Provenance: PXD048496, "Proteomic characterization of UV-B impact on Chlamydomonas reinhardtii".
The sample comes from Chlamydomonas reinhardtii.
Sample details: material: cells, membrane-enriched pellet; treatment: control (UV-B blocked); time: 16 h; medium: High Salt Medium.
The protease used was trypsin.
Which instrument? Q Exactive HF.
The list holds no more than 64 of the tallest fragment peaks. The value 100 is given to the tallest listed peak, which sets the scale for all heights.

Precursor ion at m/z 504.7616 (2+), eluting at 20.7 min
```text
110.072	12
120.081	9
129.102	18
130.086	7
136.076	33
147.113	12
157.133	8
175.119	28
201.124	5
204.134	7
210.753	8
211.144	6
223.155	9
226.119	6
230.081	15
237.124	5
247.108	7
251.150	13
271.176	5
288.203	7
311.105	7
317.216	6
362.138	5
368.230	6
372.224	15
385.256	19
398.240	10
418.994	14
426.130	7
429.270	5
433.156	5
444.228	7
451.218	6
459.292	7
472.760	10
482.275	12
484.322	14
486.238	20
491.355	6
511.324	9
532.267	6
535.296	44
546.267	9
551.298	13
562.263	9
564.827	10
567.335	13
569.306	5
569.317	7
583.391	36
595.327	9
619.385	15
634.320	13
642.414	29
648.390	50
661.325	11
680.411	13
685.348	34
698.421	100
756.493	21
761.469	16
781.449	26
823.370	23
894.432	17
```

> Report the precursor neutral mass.
Take the m/z, subtract 1.00728, multiply what remains by 2, and you get 1007.509 Da.

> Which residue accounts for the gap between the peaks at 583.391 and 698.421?
Peak-to-peak difference 115.030; matches aspartate (D), residue mass 115.027.

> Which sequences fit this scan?
- YM(ox)DVVPIR [0.99]

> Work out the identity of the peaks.
136.076 → imm Y
175.119 → y1
247.108 → b2-CH4SO
271.176 → y2-NH3
288.203 → y2
311.105 → b2
362.138 → M(ox)DV internal
368.230 → y3-NH3
385.256 → y3
426.130 → b3
472.760 → precursor-CH4SO^2+
484.322 → y4
583.391 → y5
680.411 → y6-H2O
698.421 → y6

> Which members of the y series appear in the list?
y1, y2, y3, y4, y5 and y6.